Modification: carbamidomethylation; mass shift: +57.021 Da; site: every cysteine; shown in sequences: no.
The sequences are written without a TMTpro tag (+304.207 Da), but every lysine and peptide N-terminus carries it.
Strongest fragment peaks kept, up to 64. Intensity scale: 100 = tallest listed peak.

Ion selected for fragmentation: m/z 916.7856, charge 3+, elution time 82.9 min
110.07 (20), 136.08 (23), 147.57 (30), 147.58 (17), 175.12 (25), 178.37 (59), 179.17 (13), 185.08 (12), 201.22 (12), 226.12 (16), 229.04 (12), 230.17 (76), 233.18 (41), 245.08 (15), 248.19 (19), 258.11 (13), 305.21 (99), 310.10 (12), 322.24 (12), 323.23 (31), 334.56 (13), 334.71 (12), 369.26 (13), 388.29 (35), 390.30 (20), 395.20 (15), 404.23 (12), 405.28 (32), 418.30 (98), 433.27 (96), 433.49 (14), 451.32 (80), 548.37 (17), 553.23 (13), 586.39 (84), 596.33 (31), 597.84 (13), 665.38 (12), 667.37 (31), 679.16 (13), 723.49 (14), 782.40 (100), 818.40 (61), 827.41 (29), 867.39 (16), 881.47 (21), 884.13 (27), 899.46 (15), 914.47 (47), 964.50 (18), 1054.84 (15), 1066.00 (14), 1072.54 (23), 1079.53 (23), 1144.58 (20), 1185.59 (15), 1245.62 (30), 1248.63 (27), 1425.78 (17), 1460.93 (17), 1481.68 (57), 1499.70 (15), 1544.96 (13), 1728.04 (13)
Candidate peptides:
#1 QYADVT(+79.97)DEEDEADKK	0.99
Chemical formula: C96[13C]21H186N21[15N]6O45P
Calculated mass: 2747.3360 Da
Cleavages seen: 6 of 14
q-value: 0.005
Protein match: Coiled-coil domain-containing protein 43 (Ccdc43, Q9CR29)
Protein positions: 132-146
Precursor neutral mass: 2747.335 Da
Ions assigned:
451.32: y1
433.27: b1
596.33: b2
667.37: b3
782.40: b4
881.47: b5
964.50: b6-H3PO4
1079.53: b7-H3PO4
405.28: a1
884.13: precursor-H3PO4+++
136.08: immonium Y
305.21: intact tag

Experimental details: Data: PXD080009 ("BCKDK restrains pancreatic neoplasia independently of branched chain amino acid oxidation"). The sample was prepared from Mus musculus. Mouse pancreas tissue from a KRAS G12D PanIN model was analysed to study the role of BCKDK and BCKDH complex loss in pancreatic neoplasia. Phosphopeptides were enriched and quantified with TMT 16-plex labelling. Experimental condition: material: pancreas tissue; extract: phosphopeptide enrichment (Fe-NTA). For digestion, trypsin was used. Instrument used: Orbitrap Fusion Lumos. Fragmentation used: HCD.